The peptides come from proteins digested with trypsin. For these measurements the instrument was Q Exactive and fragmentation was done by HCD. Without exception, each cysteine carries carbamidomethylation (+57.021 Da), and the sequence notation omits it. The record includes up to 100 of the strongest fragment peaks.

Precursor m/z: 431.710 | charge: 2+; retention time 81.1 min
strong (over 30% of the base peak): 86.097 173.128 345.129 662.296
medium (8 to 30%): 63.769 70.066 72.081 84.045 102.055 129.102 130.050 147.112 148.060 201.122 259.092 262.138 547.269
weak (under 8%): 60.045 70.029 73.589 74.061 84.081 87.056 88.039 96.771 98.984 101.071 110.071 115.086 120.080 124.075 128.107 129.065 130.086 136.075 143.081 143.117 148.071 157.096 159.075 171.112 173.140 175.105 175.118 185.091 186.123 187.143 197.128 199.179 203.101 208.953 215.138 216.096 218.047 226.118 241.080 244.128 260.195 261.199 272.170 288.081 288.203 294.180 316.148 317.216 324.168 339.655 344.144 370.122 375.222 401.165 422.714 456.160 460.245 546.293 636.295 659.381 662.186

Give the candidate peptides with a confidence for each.
SLDGDLDK
Estimated probability: 0.98

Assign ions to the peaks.
- y_1, 147.112
- y_2, 262.138
- y_3, 375.222
- y_5, 547.269
- y_6, 662.296
- b_2, 201.122
- b_3, 316.148
- y_1-H2O, 129.102
- y_1-NH3, 130.086
- y_2-H2O, 244.128
- a_1, 60.045
- a_2, 173.128
- DGD internal, 288.081
- DLD internal, 344.144
- LDGD internal, 401.165
- imm. K-NH3, 84.081
- imm. L/I, 86.097
- imm. D, 88.039

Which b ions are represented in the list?
b2 and b3.

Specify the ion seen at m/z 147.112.
m/z 147.112, ion y_1, the last residue (K), charge 1+.

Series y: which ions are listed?
y1, y2, y3, y5 and y6.